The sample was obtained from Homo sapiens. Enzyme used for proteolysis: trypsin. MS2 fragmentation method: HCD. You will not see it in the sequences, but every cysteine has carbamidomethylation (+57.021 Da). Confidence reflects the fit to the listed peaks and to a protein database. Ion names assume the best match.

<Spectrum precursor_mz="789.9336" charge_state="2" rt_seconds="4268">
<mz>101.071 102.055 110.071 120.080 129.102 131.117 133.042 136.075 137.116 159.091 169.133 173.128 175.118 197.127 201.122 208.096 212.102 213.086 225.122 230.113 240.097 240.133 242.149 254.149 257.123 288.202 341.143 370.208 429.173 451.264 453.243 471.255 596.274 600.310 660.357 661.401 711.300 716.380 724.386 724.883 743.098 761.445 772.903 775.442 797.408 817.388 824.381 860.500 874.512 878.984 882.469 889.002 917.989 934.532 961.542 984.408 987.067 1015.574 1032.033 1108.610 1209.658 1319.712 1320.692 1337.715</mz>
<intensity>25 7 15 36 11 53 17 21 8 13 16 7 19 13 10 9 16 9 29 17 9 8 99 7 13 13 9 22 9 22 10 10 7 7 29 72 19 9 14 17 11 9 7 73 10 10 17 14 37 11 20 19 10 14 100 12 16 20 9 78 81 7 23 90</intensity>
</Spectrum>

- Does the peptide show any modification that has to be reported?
  Modifications to report: none.

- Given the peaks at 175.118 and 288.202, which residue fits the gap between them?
  The spacing of 113.084 matches leucine or isoleucine (L/I), whose residue mass is 113.084.

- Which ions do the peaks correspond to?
  175.118: y1 +R
288.202: y2 +L
451.264: y3 +Y
661.401: y5 +PI
775.442: y6 +N
874.512: y7 +V
961.542: y8 +S
1108.610: y9 +F
1209.658: y10 +T
1337.715: y11 +Q
242.149: b2 +LQ
370.208: b3 +Q
471.255: b4 +T
1319.712: y11-H2O
1320.692: y11-NH3
660.357: y11-H2O 2+
724.386: y12-H2O 2+
724.883: y12-NH3 2+
225.122: b2-NH3
453.243: b4-H2O
600.310: b5-H2O
212.102: NP internal
230.113: QT internal
257.123: QQ internal
101.071: Imm-Q
120.080: Imm-F
136.075: Imm-Y

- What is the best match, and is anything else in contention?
  LQQTFSVNPIYLR
How sure: 99%

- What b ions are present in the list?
  b2, b3 and b4.